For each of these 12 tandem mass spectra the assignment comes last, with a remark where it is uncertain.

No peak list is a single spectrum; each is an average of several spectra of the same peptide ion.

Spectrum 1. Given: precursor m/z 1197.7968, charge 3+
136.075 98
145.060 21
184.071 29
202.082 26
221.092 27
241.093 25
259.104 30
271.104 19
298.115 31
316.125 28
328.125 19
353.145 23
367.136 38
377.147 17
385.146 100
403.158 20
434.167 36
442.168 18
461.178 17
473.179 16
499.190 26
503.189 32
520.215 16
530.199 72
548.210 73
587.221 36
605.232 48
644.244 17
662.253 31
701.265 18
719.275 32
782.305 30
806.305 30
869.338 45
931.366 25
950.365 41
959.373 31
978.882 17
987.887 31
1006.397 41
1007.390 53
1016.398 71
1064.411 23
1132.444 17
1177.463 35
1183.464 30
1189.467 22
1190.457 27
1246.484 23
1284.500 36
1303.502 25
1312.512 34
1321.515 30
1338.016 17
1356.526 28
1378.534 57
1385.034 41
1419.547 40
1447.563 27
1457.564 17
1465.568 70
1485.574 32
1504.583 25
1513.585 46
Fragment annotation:
m/z 353.145: y4
m/z 782.305: y10
m/z 869.338: y11 +S
m/z 1006.397: y12 +H
m/z 1177.463: y15 +GGG
m/z 1321.515: y17 +GS
m/z 1378.534: y18 +G
m/z 1465.568: y19 +S
m/z 959.373: y25^2
m/z 987.887: y26^2 +G
m/z 1016.398: y27^2 +G
m/z 1183.464: y31^2
m/z 1312.512: y35^2
m/z 1513.585: y41^2
m/z 202.082: b3 +GGS
m/z 259.104: b4 +G
m/z 316.125: b5 +G
m/z 403.158: b6 +S
m/z 1246.484: y16-H2O
m/z 1303.502: y17-H2O
m/z 1447.563: y19-H2O
m/z 978.882: y26-H2O^2
m/z 1419.547: y38-NH3^2
m/z 1504.583: y41-H2O^2
m/z 184.071: b3-H2O
m/z 241.093: b4-H2O
m/z 298.115: b5-H2O
m/z 385.146: b6-H2O
m/z 548.210: b7-H2O
m/z 605.232: b8-H2O
m/z 662.253: b9-H2O
m/z 719.275: b10-H2O
m/z 806.305: b11-H2O
m/z 950.365: b13-H2O
m/z 1007.390: b14-H2O
m/z 1064.411: b15-H2O
m/z 1284.500: b36-H2O^2
m/z 145.060: int. GS
m/z 221.092: int. YG
m/z 136.075: immonium Y
Best hit: GGSGGSYGGGSGSGGGSGGGYGGGSGGGHSGGSGGGHSGGSGGNYGGG
Probability correct: 0.90
Modifications: none; Elemental formula: C137H195N53O63; Organism: Homo sapiens; Order not shown by the fragments: G1-S3, G8-S13, G14-S17, G18-Y21, G24-H29, G32-S33, G39-N44, Y45-G48

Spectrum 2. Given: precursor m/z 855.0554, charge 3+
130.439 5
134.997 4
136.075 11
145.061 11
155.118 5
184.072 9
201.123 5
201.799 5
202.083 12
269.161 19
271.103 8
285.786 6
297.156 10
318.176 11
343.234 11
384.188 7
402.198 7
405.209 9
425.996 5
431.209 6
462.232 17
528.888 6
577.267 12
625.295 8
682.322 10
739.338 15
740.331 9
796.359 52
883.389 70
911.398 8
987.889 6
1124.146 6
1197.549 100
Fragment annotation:
m/z 318.176: y4
m/z 405.209: y5 +S
m/z 462.232: y6 +G
m/z 625.295: y7 +Y
m/z 682.322: y8 +G
m/z 739.338: y9 +G
m/z 796.359: y10 +G
m/z 883.389: y11 +S
m/z 1197.549: y15
m/z 145.061: b2 +GS
m/z 202.083: b3 +G
m/z 184.072: b3-H2O
m/z 201.123: int. SI
m/z 136.075: immonium Y
m/z 740.331: y9 13C
Best hit: GSGGGSGGRYGSGGGSKGGSISGGGYGSGGGK
Probability correct: 0.90
Modifications: none; Elemental formula: C101H159N37O42; Organism: Homo sapiens; Order not shown by the fragments: G1-S2, G4-K17, G18-I21, G29-K32

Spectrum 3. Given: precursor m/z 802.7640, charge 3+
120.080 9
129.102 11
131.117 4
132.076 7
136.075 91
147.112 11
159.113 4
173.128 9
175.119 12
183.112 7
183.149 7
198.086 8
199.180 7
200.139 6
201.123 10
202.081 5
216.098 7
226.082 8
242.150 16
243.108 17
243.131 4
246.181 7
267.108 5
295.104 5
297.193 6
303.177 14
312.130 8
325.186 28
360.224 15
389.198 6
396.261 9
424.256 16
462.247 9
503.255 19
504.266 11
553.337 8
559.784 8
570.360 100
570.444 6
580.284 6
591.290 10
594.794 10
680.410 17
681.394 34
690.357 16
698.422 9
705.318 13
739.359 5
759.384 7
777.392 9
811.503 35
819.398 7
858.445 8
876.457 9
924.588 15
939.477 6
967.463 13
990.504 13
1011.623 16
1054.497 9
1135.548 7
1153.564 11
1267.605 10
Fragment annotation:
m/z 147.112: y1 +K
m/z 246.181: y2 +V
m/z 360.224: y3 +N
m/z 570.360: y5 +PL
m/z 698.422: y6 +Q
m/z 811.503: y7 +L
m/z 924.588: y8 +L
m/z 1011.623: y9 +S
m/z 739.359: b8
m/z 967.463: b10 +EV
m/z 1054.497: b11 +S
m/z 1153.564: b12 +V
m/z 1267.605: b13 +N
m/z 129.102: y1-H2O
m/z 553.337: y5-NH3
m/z 681.394: y6-NH3
m/z 1135.548: b12-H2O
m/z 939.477: a10
m/z 173.128: int. SL-CO
m/z 183.112: int. SL-H2O
m/z 198.086: int. QS-H2O
m/z 201.123: int. SL
m/z 216.098: int. QS
m/z 242.150: int. LQ
m/z 243.108: int. NQ
m/z 267.108: int. HE
m/z 325.186: int. PLN
m/z 424.256: int. PLNV
m/z 462.247: int. PGGIH
m/z 591.290: int. PGGIHE
m/z 136.075: immonium Y
Best hit: GGYPGGIHEVSVNQSLLQPLNVK
Probability correct: 0.99
Modifications: none; Elemental formula: C107H172N30O33; Organism: Homo sapiens; Order not shown by the fragments: G1-H8, E9-V10, P19-L20

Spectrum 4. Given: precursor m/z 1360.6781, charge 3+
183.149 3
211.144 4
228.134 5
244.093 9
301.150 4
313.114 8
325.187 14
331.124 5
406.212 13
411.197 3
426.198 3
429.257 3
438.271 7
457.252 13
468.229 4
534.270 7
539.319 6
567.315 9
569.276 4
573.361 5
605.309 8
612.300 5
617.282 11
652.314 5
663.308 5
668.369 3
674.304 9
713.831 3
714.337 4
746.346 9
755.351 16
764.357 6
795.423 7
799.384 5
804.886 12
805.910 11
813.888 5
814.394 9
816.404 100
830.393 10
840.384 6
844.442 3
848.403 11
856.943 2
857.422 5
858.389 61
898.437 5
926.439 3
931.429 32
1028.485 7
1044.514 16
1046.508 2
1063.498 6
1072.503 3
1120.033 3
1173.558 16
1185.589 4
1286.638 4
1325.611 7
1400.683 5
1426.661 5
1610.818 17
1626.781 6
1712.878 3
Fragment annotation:
m/z 406.212: y3 +C[Carbamidomethyl]VK
m/z 534.270: y4 +Q
m/z 605.309: y5 +A
m/z 816.404: y7 +PN
m/z 931.429: y8 +D
m/z 1044.514: y9 +I
m/z 1173.558: y10 +E
m/z 1286.638: y11 +L
m/z 1400.683: y12 +N
m/z 1610.818: y14 +PL
m/z 805.910: y14^2
m/z 457.252: b5
m/z 617.282: b6 +C[Carbamidomethyl]
m/z 674.304: b7 +G
m/z 858.389: b9 +PS
m/z 1325.611: b13
m/z 663.308: b13^2
m/z 1426.661: b14 +T
m/z 713.831: b14^2
m/z 764.357: b15^2 +T
m/z 1626.781: b16 +V
m/z 813.888: b16^2
m/z 1028.485: b20^2
m/z 799.384: y7-NH3
m/z 840.384: b9-H2O
m/z 755.351: b15-H2O^2
m/z 804.886: b16-H2O^2
m/z 848.403: b17-H2O^2
m/z 1120.033: b22-NH3^2
m/z 429.257: a5
m/z 830.393: a9
m/z 183.149: int. PL-CO
m/z 211.144: int. PL
m/z 228.134: int. LN
m/z 244.093: int. NE
m/z 301.150: int. SVN
m/z 313.114: int. NES-H2O
m/z 325.187: int. PLN
m/z 331.124: int. NES
m/z 411.197: int. PNAQ
m/z 438.271: int. PLNL
m/z 468.229: int. PPC[Carbamidomethyl]I
m/z 567.315: int. PLNLE
m/z 569.276: int. PPC[Carbamidomethyl]IT
m/z 652.314: int. PSPPC[Carbamidomethyl]I
m/z 714.337: b14^2 13C
m/z 814.394: b16^2 13C
Best hit: RSGGVC[Carbamidomethyl]GPSPPC[Carbamidomethyl]ITTVSVNESLLTPLNLEIDPNAQC[Carbamidomethyl]VK
Probability correct: 0.99
Modifications: carbamidomethylation on C6, carbamidomethylation on C12 and carbamidomethylation on C36; Elemental formula: C172H287N49O59S3; Order not shown by the fragments: R1-V5, P8-S9, P10-I13, S17-E20, S21-T24, P25-L26, P32-N33, C36-K38

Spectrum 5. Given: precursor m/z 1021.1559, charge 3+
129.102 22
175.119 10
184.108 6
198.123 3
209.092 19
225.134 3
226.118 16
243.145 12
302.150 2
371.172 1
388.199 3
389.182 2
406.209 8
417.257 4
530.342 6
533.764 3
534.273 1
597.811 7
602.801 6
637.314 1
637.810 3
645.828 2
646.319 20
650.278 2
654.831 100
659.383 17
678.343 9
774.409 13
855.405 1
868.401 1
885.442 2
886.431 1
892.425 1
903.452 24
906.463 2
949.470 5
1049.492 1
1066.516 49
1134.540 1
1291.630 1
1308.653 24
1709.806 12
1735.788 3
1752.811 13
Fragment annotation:
m/z 175.119: y1 +R
m/z 417.257: y3 +NK
m/z 530.342: y4 +I
m/z 659.383: y5 +E
m/z 774.409: y6 +D
m/z 903.452: y7 +E
m/z 1066.516: y8 +Y
m/z 533.764: y8^2
m/z 597.811: y9^2 +K
m/z 885.442: y7-H2O
m/z 886.431: y7-NH3
m/z 1049.492: y8-NH3
m/z 949.470: y15-H2O^2
m/z 534.273: y8^2 13C
Best hit: NAEVRSM[Oxidation]QDVVEDYKSKYEDEINKR
Probability correct: 0.90
Modifications: oxidation on M7; Elemental formula: C128H205N37O48S; Organism: Homo sapiens; Order not shown by the fragments: N1-S16, N23-K24

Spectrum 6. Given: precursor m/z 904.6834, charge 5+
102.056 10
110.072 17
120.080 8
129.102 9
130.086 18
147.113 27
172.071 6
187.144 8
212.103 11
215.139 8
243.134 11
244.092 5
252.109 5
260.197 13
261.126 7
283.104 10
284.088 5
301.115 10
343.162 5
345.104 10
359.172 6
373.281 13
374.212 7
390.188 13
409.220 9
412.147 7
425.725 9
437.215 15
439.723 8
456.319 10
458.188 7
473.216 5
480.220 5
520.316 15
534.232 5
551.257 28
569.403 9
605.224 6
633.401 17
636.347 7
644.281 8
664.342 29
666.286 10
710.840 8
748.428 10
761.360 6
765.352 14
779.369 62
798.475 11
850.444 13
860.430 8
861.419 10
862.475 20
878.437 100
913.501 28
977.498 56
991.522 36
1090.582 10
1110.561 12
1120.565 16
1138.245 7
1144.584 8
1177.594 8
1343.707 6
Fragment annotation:
m/z 147.113: y1 +K
m/z 260.197: y2 +I
m/z 373.281: y3 +L
m/z 187.144: y3^2
m/z 520.316: y4 +M[Oxidation]
m/z 633.401: y5 +I
m/z 748.428: y6 +D
m/z 862.475: y7 +N
m/z 977.498: y8 +D
m/z 1090.582: y9 +L
m/z 129.102: y1-H2O
m/z 130.086: y1-NH3
m/z 456.319: y4-CH4SO
m/z 569.403: y5-CH4SO
m/z 798.475: y7-CH4SO
m/z 913.501: y8-CH4SO
m/z 102.056: a1
m/z 283.104: int. EGN-H2O
m/z 301.115: int. EGN
m/z 343.162: int. LDN
m/z 345.104: int. DND
m/z 374.212: int. IM[Oxidation]L
m/z 458.188: int. LDND
m/z 110.072: immonium H
m/z 120.080: immonium F
Best hit: EHNIKVLEGNEQFINAAKIIRHPKYNRDTLDNDIM[Oxidation]LIK
Probability correct: 0.60
Other possibilities: something unlisted - 0.40

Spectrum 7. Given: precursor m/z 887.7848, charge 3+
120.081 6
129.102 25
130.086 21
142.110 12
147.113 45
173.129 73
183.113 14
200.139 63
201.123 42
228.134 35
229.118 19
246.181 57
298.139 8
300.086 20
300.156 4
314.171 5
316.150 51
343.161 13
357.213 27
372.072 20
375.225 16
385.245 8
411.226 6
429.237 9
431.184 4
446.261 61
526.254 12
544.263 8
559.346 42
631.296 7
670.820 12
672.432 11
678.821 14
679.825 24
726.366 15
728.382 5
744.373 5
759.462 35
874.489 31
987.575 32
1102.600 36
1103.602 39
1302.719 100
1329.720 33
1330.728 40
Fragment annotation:
m/z 147.113: y1 +K
m/z 246.181: y2 +V
m/z 375.225: y3 +E
m/z 446.261: y4 +A
m/z 559.346: y5 +I
m/z 672.432: y6 +I
m/z 759.462: y7 +S
m/z 874.489: y8 +D
m/z 987.575: y9 +L
m/z 1102.600: y10 +D
m/z 1329.720: y12 +NL
m/z 129.102: y1-H2O
m/z 130.086: y1-NH3
m/z 357.213: y3-H2O
m/z 429.237: y4-NH3
m/z 298.139: int. LDS-H2O
m/z 300.156: int. AEV
m/z 314.171: int. IAE
m/z 316.150: int. LDS
m/z 343.161: int. NLD
m/z 385.245: int. SIIA
m/z 431.184: int. DLDS
m/z 1103.602: y10 13C
m/z 1330.728: y12 13C
Best hit: DTSVVLSMDNNRNLDLDSIIAEVK
Probability correct: 0.90
Modifications: none; Elemental formula: C111H189N31O42S; Order not shown by the fragments: D1-R12, N13-L14

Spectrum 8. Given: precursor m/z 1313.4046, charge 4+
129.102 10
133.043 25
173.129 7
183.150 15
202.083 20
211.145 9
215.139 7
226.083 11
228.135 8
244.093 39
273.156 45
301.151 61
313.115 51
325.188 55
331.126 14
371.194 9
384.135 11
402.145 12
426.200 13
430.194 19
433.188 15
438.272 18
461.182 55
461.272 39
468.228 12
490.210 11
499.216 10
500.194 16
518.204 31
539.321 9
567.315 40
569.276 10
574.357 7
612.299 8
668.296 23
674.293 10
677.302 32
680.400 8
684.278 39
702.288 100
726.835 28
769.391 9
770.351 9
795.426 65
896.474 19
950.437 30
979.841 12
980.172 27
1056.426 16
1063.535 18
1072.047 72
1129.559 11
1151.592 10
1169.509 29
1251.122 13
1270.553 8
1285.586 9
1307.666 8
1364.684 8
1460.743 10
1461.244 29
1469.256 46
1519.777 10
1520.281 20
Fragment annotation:
m/z 461.272: y4
m/z 574.357: y5 +I
m/z 1072.047: y18^2
m/z 1129.559: y19^2 +D
m/z 1469.256: y25^2
m/z 979.841: y25^3
m/z 1519.777: y26^2 +T
m/z 202.083: b3 +SGG
m/z 301.151: b4 +V
m/z 461.182: b5 +C[Carbamidomethyl]
m/z 518.204: b6 +G
m/z 702.288: b8 +PS
m/z 1056.426: b11 +PPC[Carbamidomethyl]
m/z 1169.509: b12 +I
m/z 1270.553: b13 +T
m/z 228.135: y2-H2O
m/z 1063.535: y18-NH3^2
m/z 1460.743: y25-NH3^2
m/z 500.194: b6-H2O
m/z 684.278: b8-H2O
m/z 273.156: a4
m/z 433.188: a5
m/z 490.210: a6
m/z 674.293: a8
m/z 183.150: int. PL-CO
m/z 211.145: int. PL
m/z 215.139: int. IT
m/z 226.083: int. NE-H2O
m/z 244.093: int. NE
m/z 313.115: int. NES-H2O
m/z 325.188: int. PLN
m/z 331.126: int. NES
m/z 371.194: int. EQI
m/z 402.145: int. C[Carbamidomethyl]GPS
m/z 430.194: int. SVNE
m/z 438.272: int. PLNL
m/z 468.228: int. PPC[Carbamidomethyl]I
m/z 567.315: int. PLNLE
m/z 569.276: int. PPC[Carbamidomethyl]IT
m/z 680.400: int. PLNLEI
m/z 133.043: immonium C(cam)
m/z 980.172: y25^3 13C
m/z 1461.244: y25-NH3^2 13C
m/z 1520.281: y26^2 13C
Best hit: SGGVC[Carbamidomethyl]GPSPPC[Carbamidomethyl]ITTVSVNESLLTPLNLEIDPNAQC[Carbamidomethyl]VKQEEKEQIKSLN
Probability correct: 0.90
Modifications: carbamidomethylation on C5, carbamidomethylation on C11 and carbamidomethylation on C35; Elemental formula: C222H369N61O79S3; Order not shown by the fragments: S1-G3, P7-S8, P9-C11, T14-L22, P24-I29, P31-Q43, K45-N48

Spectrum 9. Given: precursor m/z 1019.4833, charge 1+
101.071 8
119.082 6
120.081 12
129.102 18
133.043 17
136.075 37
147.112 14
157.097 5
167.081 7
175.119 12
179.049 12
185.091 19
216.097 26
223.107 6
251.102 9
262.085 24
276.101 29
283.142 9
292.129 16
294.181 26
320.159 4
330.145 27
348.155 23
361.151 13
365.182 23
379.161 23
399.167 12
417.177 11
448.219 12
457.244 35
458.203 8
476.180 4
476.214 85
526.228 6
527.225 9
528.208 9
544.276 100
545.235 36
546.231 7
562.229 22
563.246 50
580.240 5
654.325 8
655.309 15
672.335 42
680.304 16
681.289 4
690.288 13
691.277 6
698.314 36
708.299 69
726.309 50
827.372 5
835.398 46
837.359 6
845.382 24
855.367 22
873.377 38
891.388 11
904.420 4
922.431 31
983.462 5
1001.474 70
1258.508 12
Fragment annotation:
m/z 147.112: y1 +K
m/z 294.181: y2 +F
m/z 457.244: y3 +Y
m/z 544.276: y4 +S
m/z 672.335: y5 +Q
m/z 835.398: y6 +Y
m/z 922.431: y7 +S
m/z 185.091: b2 +PS
m/z 348.155: b3 +Y
m/z 476.214: b4 +Q
m/z 563.246: b5 +S
m/z 726.309: b6 +Y
m/z 873.377: b7 +F
m/z 129.102: y1-H2O
m/z 654.325: y5-H2O
m/z 655.309: y5-NH3
m/z 904.420: y7-H2O
m/z 458.203: b4-H2O
m/z 545.235: b5-H2O
m/z 708.299: b6-H2O
m/z 855.367: b7-H2O
m/z 157.097: a2
m/z 320.159: a3
m/z 448.219: a4
m/z 698.314: a6
m/z 845.382: a7
m/z 1001.474: precursor-H2O
m/z 216.097: int. QS
m/z 223.107: int. SY-CO
m/z 251.102: int. SY
m/z 292.129: int. YQ
m/z 361.151: int. SYQ-H2O
m/z 379.161: int. SYQ
m/z 526.228: int. QSYF
m/z 101.071: immonium Q
m/z 120.081: immonium F
m/z 136.075: immonium Y
m/z 546.231: b5-H2O 13C
Best hit: PSYQSYFK
Probability correct: 0.99
Modifications: none; Elemental formula: C49H66N10O14; Order not shown by the fragments: none

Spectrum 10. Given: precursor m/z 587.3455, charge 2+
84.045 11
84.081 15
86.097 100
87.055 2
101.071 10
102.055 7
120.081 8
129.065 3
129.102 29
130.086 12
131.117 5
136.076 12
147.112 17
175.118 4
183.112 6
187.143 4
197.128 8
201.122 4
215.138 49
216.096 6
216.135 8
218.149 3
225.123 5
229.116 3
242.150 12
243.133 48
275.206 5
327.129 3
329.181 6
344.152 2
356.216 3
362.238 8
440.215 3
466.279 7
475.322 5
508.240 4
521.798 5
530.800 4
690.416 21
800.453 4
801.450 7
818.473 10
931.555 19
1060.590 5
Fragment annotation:
m/z 147.112: y1 +K
m/z 275.206: y2 +K
m/z 362.238: y3 +S
m/z 475.322: y4 +L
m/z 690.416: y6 +SQ
m/z 818.473: y7 +Q
m/z 931.555: y8 +L
m/z 466.279: y8^2
m/z 1060.590: y9 +E
m/z 530.800: y9^2
m/z 243.133: b2 +IE
m/z 356.216: b3 +L
m/z 129.102: y1-H2O
m/z 130.086: y1-NH3
m/z 800.453: y7-H2O
m/z 801.450: y7-NH3
m/z 521.798: y9-H2O^2
m/z 225.123: b2-H2O
m/z 215.138: a2
m/z 183.112: int. LS-H2O
m/z 201.122: int. LS
m/z 216.096: int. QS
m/z 216.135: int. SK
m/z 242.150: int. LQ
m/z 329.181: int. LQS
m/z 344.152: int. QSQ
m/z 84.045: immonium E-H2O
m/z 84.081: immonium K-NH3
m/z 86.097: immonium L/I
m/z 101.071: immonium Q
m/z 102.055: immonium E
Best hit: IELQSQLSKK
Probability correct: 0.99
Modifications: none; Elemental formula: C51H92N14O17; Organism: Homo sapiens; Order not shown by the fragments: S5-Q6

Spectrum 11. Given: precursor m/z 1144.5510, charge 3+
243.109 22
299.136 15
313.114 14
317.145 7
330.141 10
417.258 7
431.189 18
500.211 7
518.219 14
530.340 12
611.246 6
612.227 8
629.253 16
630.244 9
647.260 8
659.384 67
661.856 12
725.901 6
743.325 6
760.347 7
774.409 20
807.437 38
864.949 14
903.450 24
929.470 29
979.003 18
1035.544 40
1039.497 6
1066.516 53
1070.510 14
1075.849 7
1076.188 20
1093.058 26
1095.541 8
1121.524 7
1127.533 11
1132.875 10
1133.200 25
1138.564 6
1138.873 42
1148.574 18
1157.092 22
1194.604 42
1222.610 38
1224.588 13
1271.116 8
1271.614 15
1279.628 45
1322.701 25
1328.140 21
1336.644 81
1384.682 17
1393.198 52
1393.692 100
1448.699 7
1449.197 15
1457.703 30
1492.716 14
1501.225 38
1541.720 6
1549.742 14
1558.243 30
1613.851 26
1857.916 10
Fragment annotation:
m/z 417.258: y3 +NKR
m/z 530.340: y4 +I
m/z 659.384: y5 +E
m/z 774.409: y6 +D
m/z 903.450: y7 +E
m/z 1066.516: y8 +Y
m/z 1194.604: y9 +K
m/z 1322.701: y10 +K
m/z 661.856: y10^2
m/z 725.901: y11^2 +K
m/z 1613.851: y12 +Y
m/z 807.437: y12^2
m/z 864.949: y13^2 +D
m/z 1857.916: y14 +E
m/z 929.470: y14^2
m/z 979.003: y15^2 +V
m/z 1035.544: y16^2 +L
m/z 1093.058: y17^2 +D
m/z 1157.092: y18^2 +Q
m/z 1222.610: y19^2 +M
m/z 1279.628: y20^2 +N
m/z 1336.644: y21^2 +N
m/z 1393.198: y22^2 +L
m/z 1457.703: y23^2 +E
m/z 1501.225: y24^2 +S
m/z 1558.243: y25^2 +N
m/z 317.145: b3 +TSQ
m/z 431.189: b4 +N
m/z 518.219: b5 +S
m/z 647.260: b6 +E
m/z 760.347: b7 +L
m/z 1148.574: y18-NH3^2
m/z 1271.116: y20-NH3^2
m/z 1328.140: y21-NH3^2
m/z 1384.682: y22-NH3^2
m/z 1448.699: y23-H2O^2
m/z 1449.197: y23-NH3^2
m/z 1492.716: y24-NH3^2
m/z 1549.742: y25-NH3^2
m/z 299.136: b3-H2O
m/z 500.211: b5-H2O
m/z 629.253: b6-H2O
m/z 630.244: b6-NH3
m/z 743.325: b7-NH3
m/z 1138.873: precursor-NH3^3
m/z 243.109: int. QN
m/z 330.141: int. SQN
m/z 1271.614: y20-NH3^2 13C
m/z 1393.692: y22^2 13C
Best hit: TSQNSELNNMQDLVEDYKKKYEDEINKR
Probability correct: 0.99
Modifications: none; Elemental formula: C144H231N41O54S; Organism: Homo sapiens; Order not shown by the fragments: T1-Q3, N26-R28

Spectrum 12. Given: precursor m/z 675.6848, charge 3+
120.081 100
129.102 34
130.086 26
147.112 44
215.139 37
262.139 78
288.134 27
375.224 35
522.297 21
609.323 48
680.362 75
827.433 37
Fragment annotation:
m/z 147.112: y1 +K
m/z 262.139: y2 +D
m/z 375.224: y3 +I
m/z 522.297: y4 +F
m/z 609.323: y5 +S
m/z 680.362: y6 +A
m/z 827.433: y7 +F
m/z 129.102: y1-H2O
m/z 130.086: y1-NH3
m/z 215.139: int. TL
m/z 120.081: immonium F
Best hit: TQEIRTLNNQFASFIDK
Probability correct: 0.90
Modifications: none; Elemental formula: C89H141N25O29; Organism: Homo sapiens; Order not shown by the fragments: T1-Q10

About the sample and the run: The sample was prepared from Homo sapiens. Fragmentation by HCD.